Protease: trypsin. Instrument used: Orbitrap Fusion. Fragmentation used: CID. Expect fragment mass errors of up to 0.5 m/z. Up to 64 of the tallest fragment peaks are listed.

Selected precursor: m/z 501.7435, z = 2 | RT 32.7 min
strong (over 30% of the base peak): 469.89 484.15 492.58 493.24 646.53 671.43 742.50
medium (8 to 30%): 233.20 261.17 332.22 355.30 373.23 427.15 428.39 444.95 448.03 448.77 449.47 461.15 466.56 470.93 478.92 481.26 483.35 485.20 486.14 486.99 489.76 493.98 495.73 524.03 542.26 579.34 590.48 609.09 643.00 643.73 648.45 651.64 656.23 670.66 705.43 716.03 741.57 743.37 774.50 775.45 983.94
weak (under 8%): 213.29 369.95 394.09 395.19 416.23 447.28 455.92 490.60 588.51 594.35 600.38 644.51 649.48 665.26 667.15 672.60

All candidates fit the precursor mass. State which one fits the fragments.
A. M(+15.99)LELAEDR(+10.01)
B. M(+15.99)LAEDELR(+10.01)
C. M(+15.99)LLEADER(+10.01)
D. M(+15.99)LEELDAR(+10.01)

B, namely M(+15.99)LAEDELR(+10.01).

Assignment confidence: 99%
Annotated peaks: 427.15 y3, 542.26 y4, 671.43 y5, 742.50 y6, 428.39 y7^2, 261.17 b2, 332.22 b3, 461.15 b4, 705.43 b6, 233.20 a2, 492.58 parent-H2O^2, 672.60 y5 13C, 743.37 y6 13C